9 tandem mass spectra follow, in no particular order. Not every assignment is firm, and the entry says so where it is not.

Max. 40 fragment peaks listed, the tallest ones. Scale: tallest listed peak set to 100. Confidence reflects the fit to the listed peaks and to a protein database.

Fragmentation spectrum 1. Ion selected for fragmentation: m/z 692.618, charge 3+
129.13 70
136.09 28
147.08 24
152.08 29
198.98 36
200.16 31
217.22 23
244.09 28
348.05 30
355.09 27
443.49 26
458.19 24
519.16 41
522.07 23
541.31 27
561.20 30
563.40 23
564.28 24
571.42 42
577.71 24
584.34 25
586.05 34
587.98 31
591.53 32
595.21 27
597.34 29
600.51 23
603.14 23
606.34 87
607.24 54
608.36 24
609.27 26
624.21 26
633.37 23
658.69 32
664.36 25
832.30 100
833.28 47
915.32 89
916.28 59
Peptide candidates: unassigned
Precursor neutral mass: 2074.832 Da

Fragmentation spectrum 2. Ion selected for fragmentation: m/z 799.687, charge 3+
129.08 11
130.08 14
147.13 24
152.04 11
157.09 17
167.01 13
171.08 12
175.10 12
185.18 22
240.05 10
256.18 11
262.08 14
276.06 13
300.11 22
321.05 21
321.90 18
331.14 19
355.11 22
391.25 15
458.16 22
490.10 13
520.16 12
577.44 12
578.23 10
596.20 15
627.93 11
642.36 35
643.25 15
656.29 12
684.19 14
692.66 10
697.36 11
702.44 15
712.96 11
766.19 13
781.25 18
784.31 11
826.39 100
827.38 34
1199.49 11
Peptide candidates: no peptide assigned
Precursor neutral mass: 2396.039 Da

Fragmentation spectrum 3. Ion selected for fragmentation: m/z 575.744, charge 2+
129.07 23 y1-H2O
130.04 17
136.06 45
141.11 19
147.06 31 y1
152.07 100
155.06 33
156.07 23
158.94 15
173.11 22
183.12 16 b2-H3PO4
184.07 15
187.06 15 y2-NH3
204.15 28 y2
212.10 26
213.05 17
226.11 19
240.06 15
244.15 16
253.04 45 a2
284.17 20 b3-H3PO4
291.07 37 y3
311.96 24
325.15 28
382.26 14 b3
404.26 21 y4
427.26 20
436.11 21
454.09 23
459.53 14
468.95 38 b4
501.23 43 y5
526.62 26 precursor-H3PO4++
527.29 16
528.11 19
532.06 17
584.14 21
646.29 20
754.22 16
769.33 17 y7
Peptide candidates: {"S[Phospho]ITST[Phospho]PLSGK": 0.55, "S[Phospho]ITS[Phospho]TPLSGK": 0.35}
Precursor neutral mass: 1149.473 Da

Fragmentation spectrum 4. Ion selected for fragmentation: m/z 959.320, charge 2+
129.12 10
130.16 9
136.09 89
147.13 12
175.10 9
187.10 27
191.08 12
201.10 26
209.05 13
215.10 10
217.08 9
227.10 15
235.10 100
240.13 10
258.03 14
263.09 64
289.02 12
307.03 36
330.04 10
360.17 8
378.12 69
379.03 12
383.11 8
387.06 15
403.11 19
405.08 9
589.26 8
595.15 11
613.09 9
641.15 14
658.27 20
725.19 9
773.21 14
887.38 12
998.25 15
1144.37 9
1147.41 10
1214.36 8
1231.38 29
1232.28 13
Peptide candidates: no peptide assigned
Precursor neutral mass: 1916.625 Da

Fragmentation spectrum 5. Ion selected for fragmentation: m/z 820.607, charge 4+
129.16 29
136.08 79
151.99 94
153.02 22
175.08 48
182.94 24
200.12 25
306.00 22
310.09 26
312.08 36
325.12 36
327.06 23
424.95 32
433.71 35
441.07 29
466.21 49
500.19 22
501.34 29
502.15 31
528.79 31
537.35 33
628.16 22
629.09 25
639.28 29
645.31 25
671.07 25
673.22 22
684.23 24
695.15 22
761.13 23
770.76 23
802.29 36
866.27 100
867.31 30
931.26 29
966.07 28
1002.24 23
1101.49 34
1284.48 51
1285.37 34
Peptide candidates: no peptide assigned
Precursor neutral mass: 3278.399 Da

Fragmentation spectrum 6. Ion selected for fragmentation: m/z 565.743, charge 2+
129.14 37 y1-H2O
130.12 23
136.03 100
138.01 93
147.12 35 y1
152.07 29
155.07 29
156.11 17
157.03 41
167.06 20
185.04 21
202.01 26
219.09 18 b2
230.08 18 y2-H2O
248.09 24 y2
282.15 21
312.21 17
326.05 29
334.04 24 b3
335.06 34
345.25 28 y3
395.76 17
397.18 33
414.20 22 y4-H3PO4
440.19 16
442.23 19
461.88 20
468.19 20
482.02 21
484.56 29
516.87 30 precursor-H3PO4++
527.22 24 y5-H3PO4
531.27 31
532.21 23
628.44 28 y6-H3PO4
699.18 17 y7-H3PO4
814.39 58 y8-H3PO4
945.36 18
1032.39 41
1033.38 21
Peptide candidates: {"AM[Oxidation]DATLS[Phospho]PTK": 0.98}
Theoretical neutral mass: 1129.4726 Da; Precursor neutral mass: 1129.471 Da

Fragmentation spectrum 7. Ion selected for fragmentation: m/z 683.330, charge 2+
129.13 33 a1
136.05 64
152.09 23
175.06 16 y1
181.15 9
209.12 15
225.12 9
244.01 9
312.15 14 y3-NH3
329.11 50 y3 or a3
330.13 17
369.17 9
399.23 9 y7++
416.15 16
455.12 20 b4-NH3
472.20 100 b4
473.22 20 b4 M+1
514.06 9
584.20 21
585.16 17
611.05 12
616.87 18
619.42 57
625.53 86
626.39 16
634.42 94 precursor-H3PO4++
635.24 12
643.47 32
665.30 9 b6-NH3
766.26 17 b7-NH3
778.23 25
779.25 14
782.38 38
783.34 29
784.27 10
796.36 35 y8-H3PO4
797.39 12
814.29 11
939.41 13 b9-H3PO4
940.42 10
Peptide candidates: {"RISDPLTSS[Phospho]PGR": 0.50, "RISDPLTS[Phospho]SPGR": 0.35}
Precursor neutral mass: 1364.645 Da

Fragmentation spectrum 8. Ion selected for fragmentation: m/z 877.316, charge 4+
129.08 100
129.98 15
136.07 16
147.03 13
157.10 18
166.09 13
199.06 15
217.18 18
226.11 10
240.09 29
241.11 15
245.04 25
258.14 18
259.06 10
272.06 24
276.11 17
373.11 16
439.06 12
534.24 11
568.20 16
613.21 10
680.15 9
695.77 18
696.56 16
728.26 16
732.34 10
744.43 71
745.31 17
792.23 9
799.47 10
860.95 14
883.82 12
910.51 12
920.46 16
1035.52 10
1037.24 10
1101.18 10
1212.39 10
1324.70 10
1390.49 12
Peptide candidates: unidentified
Precursor neutral mass: 3505.235 Da

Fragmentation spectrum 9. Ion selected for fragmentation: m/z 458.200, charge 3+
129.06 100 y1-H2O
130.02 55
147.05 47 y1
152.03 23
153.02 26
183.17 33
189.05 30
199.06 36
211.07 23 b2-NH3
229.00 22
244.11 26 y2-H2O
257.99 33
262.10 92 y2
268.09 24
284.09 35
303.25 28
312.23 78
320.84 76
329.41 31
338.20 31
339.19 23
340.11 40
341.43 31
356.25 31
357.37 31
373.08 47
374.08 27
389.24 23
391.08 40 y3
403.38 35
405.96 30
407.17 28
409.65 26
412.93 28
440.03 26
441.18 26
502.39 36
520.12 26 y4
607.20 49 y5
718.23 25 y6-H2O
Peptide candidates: {"KVELS[Phospho]ESEEDK": 0.98}
Theoretical neutral mass: 1371.5807 Da; Precursor neutral mass: 1371.578 Da

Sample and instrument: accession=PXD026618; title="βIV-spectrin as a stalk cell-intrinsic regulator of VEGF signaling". Species sampled: Mus musculus. Acquisition instrument: Orbitrap Fusion Lumos. The fragment scans are low resolution (about ±0.5 m/z).